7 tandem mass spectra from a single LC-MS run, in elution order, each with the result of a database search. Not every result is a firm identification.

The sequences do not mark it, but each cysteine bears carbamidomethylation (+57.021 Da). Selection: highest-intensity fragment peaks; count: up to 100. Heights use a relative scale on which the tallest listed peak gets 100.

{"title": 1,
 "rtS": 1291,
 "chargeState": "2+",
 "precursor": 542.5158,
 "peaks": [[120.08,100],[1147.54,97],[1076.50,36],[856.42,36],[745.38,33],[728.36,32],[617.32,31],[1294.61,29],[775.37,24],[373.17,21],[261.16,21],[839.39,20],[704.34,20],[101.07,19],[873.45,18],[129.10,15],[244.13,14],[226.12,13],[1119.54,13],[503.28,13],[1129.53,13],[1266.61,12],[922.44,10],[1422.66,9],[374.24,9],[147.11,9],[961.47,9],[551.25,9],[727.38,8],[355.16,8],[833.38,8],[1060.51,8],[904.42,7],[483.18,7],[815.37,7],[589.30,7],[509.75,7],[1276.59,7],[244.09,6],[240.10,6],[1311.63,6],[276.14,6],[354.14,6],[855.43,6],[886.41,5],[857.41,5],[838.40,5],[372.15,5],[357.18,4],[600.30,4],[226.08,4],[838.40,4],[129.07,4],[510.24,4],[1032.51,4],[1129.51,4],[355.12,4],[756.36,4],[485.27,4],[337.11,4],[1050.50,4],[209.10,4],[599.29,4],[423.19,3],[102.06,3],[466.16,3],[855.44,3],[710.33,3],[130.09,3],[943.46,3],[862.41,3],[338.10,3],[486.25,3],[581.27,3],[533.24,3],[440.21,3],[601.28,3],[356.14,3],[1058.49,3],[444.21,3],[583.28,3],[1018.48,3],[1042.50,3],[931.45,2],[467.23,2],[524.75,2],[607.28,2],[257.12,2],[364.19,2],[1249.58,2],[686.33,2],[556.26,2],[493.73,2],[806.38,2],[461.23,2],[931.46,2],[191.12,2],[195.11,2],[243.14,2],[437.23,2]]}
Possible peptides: no confident match
Precursor neutral mass: 1083.017 Da

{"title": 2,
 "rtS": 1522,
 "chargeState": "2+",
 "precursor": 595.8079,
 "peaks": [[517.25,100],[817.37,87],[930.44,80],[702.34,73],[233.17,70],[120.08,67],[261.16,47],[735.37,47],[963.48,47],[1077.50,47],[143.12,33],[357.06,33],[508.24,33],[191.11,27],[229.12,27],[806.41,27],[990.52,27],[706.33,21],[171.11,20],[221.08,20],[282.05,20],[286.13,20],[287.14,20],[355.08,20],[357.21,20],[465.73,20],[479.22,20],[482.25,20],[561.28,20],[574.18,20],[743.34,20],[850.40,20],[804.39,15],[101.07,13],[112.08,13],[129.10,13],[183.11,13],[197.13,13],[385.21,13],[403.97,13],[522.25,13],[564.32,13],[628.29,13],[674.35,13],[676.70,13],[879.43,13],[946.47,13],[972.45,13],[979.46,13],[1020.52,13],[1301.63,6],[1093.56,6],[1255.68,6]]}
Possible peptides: {"IFIDGQPMNR": "60%"}
Precursor neutral mass: 1189.601 Da
Fragment matches:
Imm-F 120.08
int. ID 229.12
a2+ 233.17
b2+ 261.16
y8++ 465.73
y4+ 517.25
y5-NH3+ 628.29
b6+ 674.35
y6+ 702.34
y7+ 817.37
y8+ 930.44
y9+ 1077.50

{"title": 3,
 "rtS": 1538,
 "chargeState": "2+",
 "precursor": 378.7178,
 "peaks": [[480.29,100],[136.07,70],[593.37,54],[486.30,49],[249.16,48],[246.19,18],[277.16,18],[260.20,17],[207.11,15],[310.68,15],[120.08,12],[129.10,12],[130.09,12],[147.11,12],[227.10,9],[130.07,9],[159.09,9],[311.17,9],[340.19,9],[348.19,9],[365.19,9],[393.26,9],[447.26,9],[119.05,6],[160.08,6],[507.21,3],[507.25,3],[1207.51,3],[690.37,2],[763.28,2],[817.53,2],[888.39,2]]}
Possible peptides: no peptide assigned
Precursor neutral mass: 755.421 Da

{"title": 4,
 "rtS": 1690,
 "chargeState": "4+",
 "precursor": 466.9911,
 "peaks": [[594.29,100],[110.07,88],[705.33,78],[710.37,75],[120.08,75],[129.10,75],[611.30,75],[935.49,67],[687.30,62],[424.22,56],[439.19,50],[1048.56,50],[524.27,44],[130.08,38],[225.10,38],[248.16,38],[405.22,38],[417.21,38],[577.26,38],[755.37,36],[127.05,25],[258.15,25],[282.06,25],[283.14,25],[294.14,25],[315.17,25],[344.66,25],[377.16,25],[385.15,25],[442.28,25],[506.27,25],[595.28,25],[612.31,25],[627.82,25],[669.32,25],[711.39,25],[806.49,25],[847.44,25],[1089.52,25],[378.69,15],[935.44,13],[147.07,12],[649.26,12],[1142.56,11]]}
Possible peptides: {"KEFGDQLISHVDTFTK": "99%"}
Calculated monoisotopic mass: 1863.9367 Da
Intensity explained: 56%
Organism: Cicer arietinum
Precursor neutral mass: 1863.935 Da
Fragment matches:
Imm-H 110.07
Imm-F 120.08
y1-H2O+ 129.10
y1-NH3+ 130.08
int. SH 225.10
y2+ 248.16
b2+ 258.15
b3+ 405.22
y7++ 424.22
int. SHVD 439.19
y9++ 524.27
b5+ 577.26
y5+ 611.30
b11++ 627.82
b6-H2O+ 687.30
b6+ 705.33
y6+ 710.37
y7+ 847.44

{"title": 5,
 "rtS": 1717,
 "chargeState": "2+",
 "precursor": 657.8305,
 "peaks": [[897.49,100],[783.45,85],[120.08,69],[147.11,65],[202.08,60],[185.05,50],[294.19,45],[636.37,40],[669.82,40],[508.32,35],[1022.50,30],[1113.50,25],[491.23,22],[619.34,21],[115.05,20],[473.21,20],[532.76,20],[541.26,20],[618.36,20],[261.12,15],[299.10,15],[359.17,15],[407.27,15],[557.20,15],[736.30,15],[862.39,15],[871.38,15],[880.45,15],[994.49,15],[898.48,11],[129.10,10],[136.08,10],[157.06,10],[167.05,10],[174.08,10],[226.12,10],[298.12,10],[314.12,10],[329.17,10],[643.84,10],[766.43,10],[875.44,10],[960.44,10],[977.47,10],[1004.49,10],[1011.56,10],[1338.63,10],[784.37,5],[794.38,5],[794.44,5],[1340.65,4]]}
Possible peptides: unassigned
Precursor neutral mass: 1313.646 Da

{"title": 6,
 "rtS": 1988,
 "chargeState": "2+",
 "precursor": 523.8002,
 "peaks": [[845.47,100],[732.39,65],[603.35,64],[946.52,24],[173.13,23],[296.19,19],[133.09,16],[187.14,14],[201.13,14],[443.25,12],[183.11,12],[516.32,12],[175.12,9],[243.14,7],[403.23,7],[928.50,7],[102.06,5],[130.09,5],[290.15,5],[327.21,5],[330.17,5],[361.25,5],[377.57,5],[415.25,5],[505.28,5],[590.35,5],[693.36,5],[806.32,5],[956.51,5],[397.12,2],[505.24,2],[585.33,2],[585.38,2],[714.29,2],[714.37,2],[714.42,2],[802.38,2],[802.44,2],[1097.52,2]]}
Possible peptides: {"VTLESLLDR at M+1": "90%"}
Calculated monoisotopic mass: 1044.5815 Da
Intensity explained: 80%
Precursor neutral mass: 1045.586 Da (M+1 peak)
Fragment matches:
Imm-E 102.06
a2+ 173.13
y1+ 175.12
b2-H2O+ 183.11
b2+ 201.13
y2+ 290.15
b3-H2O+ 296.19
int. LES 330.17
y3+ 403.23
a4+ 415.25
b4+ 443.25
y4+ 516.32
y5-H2O+ 585.33
y5+ 603.35
y6+ 732.39
y7+ 845.47
y8-H2O+ 928.50
y8+ 946.52

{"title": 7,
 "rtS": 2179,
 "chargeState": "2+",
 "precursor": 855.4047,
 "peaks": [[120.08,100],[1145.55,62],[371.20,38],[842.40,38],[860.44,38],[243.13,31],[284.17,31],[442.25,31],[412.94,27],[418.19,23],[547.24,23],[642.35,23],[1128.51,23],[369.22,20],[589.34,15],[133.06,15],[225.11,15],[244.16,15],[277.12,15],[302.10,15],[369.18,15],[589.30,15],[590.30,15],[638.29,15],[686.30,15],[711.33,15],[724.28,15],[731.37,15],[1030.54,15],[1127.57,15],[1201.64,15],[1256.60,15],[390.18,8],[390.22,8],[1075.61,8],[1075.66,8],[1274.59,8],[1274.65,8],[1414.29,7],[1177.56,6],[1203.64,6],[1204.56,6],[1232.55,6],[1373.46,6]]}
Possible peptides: none found
Precursor neutral mass: 1708.795 Da

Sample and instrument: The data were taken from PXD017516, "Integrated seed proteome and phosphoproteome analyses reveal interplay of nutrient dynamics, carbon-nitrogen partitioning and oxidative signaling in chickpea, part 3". Species sampled: Cicer arietinum. Phosphoproteome study of chickpea seeds across three sequential developmental phases (nutrient synthesis, accumulation and utilization), spanning the photoheterotrophic developing seed to mature and germinating seeds. TiO2-enriched phosphopeptides from each phase were analysed in triplicate. Sample details: material: seed; extract: TiO2 phosphopeptide enrichment. The peptides come from proteins digested with trypsin. Spectra were acquired on TripleTOF 6600.